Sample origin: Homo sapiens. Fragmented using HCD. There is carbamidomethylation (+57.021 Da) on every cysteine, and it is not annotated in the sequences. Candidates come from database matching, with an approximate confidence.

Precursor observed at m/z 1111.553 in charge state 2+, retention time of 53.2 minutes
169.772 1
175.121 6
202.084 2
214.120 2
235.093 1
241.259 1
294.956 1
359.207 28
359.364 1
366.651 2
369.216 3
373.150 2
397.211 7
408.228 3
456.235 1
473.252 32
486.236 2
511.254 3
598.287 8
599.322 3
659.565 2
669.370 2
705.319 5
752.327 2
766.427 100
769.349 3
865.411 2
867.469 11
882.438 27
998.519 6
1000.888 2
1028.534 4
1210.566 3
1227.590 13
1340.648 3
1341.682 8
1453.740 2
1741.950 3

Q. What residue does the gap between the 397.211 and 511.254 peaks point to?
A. Observed 114.043, residue mass 114.043, matched to asparagine (N).

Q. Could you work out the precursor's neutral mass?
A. 2221.091 Da, calculated as (m/z − 1.00728) × 2.

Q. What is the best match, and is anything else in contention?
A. (pyro)-QSVVNSGNLLNDMTPPVNPSR, 0.99

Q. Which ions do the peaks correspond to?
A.
175.12 y1
202.08 int NS
214.12 int VN
359.21 y3
369.22 a4
373.15 int NSGN
397.21 b4
408.23 int PPVN
473.25 y4
511.25 b5
598.29 b6
669.37 y6
752.33 b8-NH3
766.43 y7
769.35 b8
865.41 b9-NH3
867.47 y8
882.44 b9
998.52 y9
1210.57 y11-NH3
1227.59 y11
1453.74 y13

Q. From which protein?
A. Calnexin (CANX, P27824), residues 254 to 274.

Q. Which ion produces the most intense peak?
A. Peak m/z 766.427 -> y7: the last 7 residues (PPVNPSR), charge 1+.